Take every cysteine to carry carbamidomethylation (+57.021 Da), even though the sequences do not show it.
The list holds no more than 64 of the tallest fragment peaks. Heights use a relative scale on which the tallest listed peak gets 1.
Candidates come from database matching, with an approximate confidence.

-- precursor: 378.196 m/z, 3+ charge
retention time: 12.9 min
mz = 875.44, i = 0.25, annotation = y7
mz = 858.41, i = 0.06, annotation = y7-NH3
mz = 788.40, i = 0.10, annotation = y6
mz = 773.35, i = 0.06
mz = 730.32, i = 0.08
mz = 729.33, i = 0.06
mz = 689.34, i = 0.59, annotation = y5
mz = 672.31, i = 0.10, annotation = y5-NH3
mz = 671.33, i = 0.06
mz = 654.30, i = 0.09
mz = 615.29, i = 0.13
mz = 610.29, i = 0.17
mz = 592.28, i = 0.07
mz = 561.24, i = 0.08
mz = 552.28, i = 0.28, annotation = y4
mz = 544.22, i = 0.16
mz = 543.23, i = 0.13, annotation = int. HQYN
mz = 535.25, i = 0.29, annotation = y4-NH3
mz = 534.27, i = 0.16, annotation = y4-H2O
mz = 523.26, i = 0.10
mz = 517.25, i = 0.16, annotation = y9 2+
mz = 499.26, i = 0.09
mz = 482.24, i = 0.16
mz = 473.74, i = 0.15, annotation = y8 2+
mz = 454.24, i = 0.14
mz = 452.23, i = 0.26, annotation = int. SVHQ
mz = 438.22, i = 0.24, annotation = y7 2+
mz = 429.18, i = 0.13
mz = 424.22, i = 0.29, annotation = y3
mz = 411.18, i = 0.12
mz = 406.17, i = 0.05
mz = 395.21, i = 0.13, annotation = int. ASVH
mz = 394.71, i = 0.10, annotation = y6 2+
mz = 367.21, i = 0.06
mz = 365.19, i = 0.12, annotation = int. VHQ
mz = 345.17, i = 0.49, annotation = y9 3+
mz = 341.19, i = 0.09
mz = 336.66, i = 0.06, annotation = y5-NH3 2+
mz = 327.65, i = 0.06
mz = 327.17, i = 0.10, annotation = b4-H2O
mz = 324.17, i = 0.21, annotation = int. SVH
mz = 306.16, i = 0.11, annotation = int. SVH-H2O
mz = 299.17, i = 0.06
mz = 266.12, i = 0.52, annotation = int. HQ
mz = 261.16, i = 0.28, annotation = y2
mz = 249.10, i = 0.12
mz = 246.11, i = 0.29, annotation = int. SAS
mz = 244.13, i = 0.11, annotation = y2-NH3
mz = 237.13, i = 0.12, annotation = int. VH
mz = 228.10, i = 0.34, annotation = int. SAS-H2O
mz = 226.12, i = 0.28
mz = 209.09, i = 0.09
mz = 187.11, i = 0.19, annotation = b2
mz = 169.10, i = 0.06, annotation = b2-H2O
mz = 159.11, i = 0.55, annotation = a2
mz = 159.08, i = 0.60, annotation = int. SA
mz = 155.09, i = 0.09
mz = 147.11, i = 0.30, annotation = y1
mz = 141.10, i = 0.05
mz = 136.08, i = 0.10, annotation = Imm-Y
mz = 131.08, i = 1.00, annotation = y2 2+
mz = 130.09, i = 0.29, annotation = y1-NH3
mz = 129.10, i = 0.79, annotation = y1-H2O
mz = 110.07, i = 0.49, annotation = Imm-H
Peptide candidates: {"VSASVHQYNK": 0.99}
Mods: none
Molecular formula: C49H77N15O16
Order taken from the database: none

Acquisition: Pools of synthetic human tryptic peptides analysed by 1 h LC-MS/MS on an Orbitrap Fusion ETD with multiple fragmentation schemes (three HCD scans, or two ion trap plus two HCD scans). The sample: run type: standard. Fragmentation mode: HCD. Material: synthetic peptides.